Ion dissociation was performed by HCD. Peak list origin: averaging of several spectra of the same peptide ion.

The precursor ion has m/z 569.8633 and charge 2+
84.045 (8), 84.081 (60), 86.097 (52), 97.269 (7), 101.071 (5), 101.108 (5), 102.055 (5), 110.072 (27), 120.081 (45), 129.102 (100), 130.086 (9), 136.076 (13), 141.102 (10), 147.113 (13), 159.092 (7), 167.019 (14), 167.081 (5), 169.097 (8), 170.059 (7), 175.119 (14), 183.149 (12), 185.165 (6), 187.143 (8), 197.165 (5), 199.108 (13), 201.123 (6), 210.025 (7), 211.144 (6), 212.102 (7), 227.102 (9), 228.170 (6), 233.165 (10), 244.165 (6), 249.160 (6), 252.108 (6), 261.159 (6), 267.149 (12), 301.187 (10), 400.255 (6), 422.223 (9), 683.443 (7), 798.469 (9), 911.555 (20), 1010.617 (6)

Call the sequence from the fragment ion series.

Precursor at m/z 569.8633 and 2+, hence neutral mass 1137.712 Da.

For the y series, read from the C-terminus and start from water plus a proton (19.018):
y1 147.113: +128.095 = K
y2 244.165: +97.052 = P
y3 301.187: +57.022 = G
y4 400.255: +99.068 = V
y ion 683.443: +283.188 = a stretch that the mass alone does not identify
y ion 798.469: +115.026 = D
y ion 911.555: +113.086 = L/I
y ion 1010.617: +99.062 = V
Beyond the last y ion, up to the whole peptide (MH+): 128.10 = K

These singly charged ions give only part of the sequence: KVLD[gap 283.188]VGPK. Any L could be I.

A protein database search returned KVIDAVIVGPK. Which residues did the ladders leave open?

AVI accounts for the 283.188 gap (calc. 283.190).
The whole peptide comes to 1137.712 Da, against 1137.712 measured.

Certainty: 99%
Fragment ions: imm. K-NH3 at 84.081, imm. L/I at 86.097, a1 at 101.108, y1-H2O at 129.102, y1-NH3 at 130.086, y1 at 147.113, b2-NH3 at 211.144, b2 at 228.170, y2 at 244.165, y3 at 301.187, y4 at 400.255, y7 at 683.443, y8 at 798.469, y9 at 911.555, y10 at 1010.617